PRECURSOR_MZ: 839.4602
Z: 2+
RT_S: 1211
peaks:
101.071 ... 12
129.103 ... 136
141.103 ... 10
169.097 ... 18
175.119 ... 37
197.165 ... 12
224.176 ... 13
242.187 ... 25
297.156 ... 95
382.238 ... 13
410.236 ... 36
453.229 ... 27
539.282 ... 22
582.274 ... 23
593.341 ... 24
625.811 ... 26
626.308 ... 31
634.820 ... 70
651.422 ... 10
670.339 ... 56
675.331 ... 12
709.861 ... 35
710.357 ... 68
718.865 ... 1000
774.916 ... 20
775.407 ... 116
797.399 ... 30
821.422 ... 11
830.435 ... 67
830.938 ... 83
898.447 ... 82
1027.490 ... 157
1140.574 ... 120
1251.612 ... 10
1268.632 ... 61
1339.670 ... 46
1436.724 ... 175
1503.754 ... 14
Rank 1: KLPAQIETSKEFMR (99%)
Modified residues: none; Chemical formula: C74H124N20O22S; Precursor error: +8.3 ppm; Intensity explained: 85%; Bonds covered: 11 of 13; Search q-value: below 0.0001; Source protein: Phosphoribosylamine--glycine ligase (purD, Q6M079); Residues: 96-109; Precursor neutral mass: 1676.906 Da
Fragment annotation:
- 175.12: y1
- 453.23: y3
- 582.27: y4
- 797.40: y6
- 898.45: y7
- 1027.49: y8
- 1140.57: y9
- 1268.63: y10
- 634.82: y10(2+)
- 1339.67: y11
- 670.34: y11(2+)
- 1436.72: y12
- 718.87: y12(2+)
- 775.41: y13(2+)
- 242.19: b2
- 651.42: b6
- 1251.61: y10-NH3
- 625.81: y10-H2O(2+)
- 626.31: y10-NH3(2+)
- 709.86: y12-H2O(2+)
- 224.18: b2-H2O
- 830.94: p-NH3(2+)
- 141.10: internal PA-CO
- 169.10: internal PA
- 297.16: internal PAQ
- 539.28: internal PAQIE
- 101.07: imm Q

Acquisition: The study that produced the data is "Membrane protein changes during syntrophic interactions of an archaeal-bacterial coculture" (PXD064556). The study's record names Nitratidesulfovibrio vulgaris str. Hildenborough and Methanococcus maripaludis S2. Sample conditions: treatment: monoculture; material: whole cells; medium: CCMA medium, anaerobic, 37 °C; time: stationary phase. Proteolysis: trypsin. Instrument: Orbitrap Exploris 480, HCD.